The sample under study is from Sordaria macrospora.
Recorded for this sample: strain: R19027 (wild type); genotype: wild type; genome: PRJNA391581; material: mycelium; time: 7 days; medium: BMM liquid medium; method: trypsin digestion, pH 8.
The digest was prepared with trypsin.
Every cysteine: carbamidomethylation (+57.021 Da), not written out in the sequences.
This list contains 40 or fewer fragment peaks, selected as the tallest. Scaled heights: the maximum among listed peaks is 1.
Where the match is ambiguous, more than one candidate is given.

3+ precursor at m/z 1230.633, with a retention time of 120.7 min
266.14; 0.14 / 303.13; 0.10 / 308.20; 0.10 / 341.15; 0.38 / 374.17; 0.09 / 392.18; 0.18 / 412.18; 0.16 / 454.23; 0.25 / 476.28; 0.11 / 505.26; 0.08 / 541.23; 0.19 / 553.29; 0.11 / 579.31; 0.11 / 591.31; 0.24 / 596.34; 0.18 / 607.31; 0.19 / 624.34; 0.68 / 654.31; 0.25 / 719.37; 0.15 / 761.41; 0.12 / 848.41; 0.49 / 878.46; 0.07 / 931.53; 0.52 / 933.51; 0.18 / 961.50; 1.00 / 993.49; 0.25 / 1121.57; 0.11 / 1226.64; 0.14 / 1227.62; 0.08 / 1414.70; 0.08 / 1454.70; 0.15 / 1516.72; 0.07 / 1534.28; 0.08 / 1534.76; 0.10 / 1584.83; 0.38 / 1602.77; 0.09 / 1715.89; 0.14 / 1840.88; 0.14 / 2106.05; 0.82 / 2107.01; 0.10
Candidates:
  VAPDQLPPLPANEELPPAPIDSSIDKWFFISGASA [0.60]
Neutral mass: 3688.877 Da
Explained peaks:
266.14; 0.14 (unknown) / 303.13; 0.10 (internal SGAS) / 308.20; 0.10 (internal LPP) / 341.15; 0.38 (internal PDQ) / 374.17; 0.09 (y5-H2O) / 392.18; 0.18 (y5) / 412.18; 0.16 (internal APDQ) / 454.23; 0.25 (internal PDQL) / 476.28; 0.11 (internal PPLPA) / 505.26; 0.08 (y6) / 541.23; 0.19 (internal PANEE) / 553.29; 0.11 (unknown) / 579.31; 0.11 (unknown) / 591.31; 0.24 (internal PPAPID) / 596.34; 0.18 (a6) / 607.31; 0.19 (b6-NH3) / 624.34; 0.68 (b6) / 654.31; 0.25 (internal PANEEL) / 719.37; 0.15 (unknown) / 761.41; 0.12 (unknown) / 848.41; 0.49 (unknown) / 878.46; 0.07 (unknown) / 931.53; 0.52 (b9) / 933.51; 0.18 (unknown) / 961.50; 1.00 (unknown) / 993.49; 0.25 (unknown) / 1121.57; 0.11 (unknown) / 1226.64; 0.14 (unknown) / 1227.62; 0.08 (unknown) / 1414.70; 0.08 (unknown) / 1454.70; 0.15 (unknown) / 1516.72; 0.07 (unknown) / 1534.28; 0.08 (unknown) / 1534.76; 0.10 (unknown) / 1584.83; 0.38 (b15) / 1602.77; 0.09 (unknown) / 1715.89; 0.14 (unknown) / 1840.88; 0.14 (unknown) / 2106.05; 0.82 (y20) / 2107.01; 0.10 (unknown)